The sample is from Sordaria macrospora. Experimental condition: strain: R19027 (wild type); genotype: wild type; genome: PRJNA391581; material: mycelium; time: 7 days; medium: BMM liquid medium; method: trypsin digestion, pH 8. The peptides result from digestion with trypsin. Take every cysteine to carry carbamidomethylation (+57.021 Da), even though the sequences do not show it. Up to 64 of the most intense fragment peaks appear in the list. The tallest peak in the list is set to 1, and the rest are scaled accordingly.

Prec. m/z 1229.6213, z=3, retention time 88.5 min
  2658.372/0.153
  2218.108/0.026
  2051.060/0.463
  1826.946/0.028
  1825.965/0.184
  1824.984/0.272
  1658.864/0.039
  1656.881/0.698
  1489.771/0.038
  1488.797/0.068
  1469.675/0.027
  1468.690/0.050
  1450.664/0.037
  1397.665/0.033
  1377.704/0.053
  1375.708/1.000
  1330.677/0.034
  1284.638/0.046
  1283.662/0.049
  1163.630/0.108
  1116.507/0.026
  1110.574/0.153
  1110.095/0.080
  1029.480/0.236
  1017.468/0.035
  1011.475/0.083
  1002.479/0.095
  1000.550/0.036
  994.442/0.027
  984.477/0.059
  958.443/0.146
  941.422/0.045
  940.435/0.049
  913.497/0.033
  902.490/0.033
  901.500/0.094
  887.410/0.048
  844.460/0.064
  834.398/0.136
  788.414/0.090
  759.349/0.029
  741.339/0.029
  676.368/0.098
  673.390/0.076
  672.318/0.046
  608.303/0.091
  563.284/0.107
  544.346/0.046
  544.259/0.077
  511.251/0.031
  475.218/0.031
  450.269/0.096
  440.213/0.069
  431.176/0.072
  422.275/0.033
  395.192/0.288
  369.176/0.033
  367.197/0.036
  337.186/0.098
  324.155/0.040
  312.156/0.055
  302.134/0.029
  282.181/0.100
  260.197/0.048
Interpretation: TAEEIQSQAAPVDGAPAPEPAPALPDYVLDENAVLK
Probability: 0.99
Modifications: none; Explained intensity: 78%; Bond coverage: 22 of 35; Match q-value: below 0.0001; Source protein: Pathogen-related protein (SMACR_04517, A0A8S8ZL41); Protein positions: 2-37; Precursor neutral mass: 3685.842 Da; Residues the ladder does not order: T1-E3, P11-G14, P16-A17, P18-E19, P20-A21, P22-A23, P25-D26, N32-V34, L35-K36
Ion assignments: 1375.708 (y12) | 1656.881 (y15) | 2051.060 (y19) | 395.192 (internal PAPE) | 1824.984 (y17) | 1029.480 (b10) | 2658.372 (y26) | 958.443 (b9) | 1163.630 (y10) | 563.284 (internal PAPEPA) | 282.181 (internal PAL) | 337.186 (internal APAP) | 450.269 (internal PAPAL) | 901.500 (y8) | 788.414 (y7) | 1011.475 (b10-H2O) | 1110.095 (y21 2+) | 544.259 (b5) | 673.390 (y6) | 431.176 (b4) | 440.213 (internal PVDGA) | 1488.797 (y13) | 312.156 (internal PVD) | 1468.690 (b15) | 940.435 (b9-H2O) | 260.197 (y2) | 887.410 (b8) | 544.346 (y5) | 672.318 (b6) | 941.422 (b9-NH3) | 324.155 (internal PEP) | 1450.664 (b15-H2O) | 1000.550 (y9) | 369.176 (internal PVDG) | 1397.665 (b14) | 475.218 (internal PDYV) | 759.349 (b7) | 741.339 (b7-H2O) | 302.134 (b3)